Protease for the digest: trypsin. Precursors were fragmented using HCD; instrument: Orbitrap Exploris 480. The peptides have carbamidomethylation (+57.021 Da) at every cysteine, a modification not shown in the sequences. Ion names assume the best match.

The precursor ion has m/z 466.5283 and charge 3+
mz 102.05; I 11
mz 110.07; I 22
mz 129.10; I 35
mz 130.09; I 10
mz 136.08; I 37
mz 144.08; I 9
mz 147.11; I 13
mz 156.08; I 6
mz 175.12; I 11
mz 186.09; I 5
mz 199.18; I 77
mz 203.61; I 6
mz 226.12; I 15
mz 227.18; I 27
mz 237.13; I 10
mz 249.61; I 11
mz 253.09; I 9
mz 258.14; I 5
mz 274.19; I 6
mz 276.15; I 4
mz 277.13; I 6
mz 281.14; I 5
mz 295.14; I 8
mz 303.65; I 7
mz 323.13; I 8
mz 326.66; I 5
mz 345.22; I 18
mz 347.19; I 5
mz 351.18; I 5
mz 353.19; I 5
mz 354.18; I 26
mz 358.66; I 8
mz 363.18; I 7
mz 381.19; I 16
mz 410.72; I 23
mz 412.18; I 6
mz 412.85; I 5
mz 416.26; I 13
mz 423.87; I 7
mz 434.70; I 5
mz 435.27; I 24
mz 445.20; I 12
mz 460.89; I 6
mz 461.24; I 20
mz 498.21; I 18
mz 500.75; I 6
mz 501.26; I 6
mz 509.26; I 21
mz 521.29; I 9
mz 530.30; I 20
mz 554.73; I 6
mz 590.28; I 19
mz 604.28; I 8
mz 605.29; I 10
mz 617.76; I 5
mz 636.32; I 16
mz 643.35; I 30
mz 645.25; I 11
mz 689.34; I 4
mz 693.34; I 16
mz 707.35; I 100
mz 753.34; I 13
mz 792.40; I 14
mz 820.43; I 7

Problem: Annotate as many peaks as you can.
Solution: y1 +K 147.11 | y2 +E 276.15 | y3 +A 347.19 | y4 +N 461.24 | y5 +E 590.28 | y6 +Y 753.34 | b2 +VH 237.13 | b3 +N 351.18 | b4 +M[+15.9949] 498.21 | b4^2 249.61 | b5 +M[+15.9949] 645.25 | b5^2 323.13 | y1-18 129.10 | y1-17 130.09 | y2-18 258.14 | parent-64^3 445.20 | immonium E 102.05 | immonium H 110.07 | immonium Y 136.08

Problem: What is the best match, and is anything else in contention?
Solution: VHNM[+15.9949]M[+15.9949]YENAEK, fairly confident, 90%

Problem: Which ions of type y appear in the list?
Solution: y1, y2, y3, y4, y5 and y6.

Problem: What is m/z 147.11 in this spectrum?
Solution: Assignment for m/z 147.11: y1, i.e. the last residue (K), charge 1+.

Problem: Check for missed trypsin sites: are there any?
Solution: No missed cleavages.

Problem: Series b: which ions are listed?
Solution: b2, b3, b4 and b5.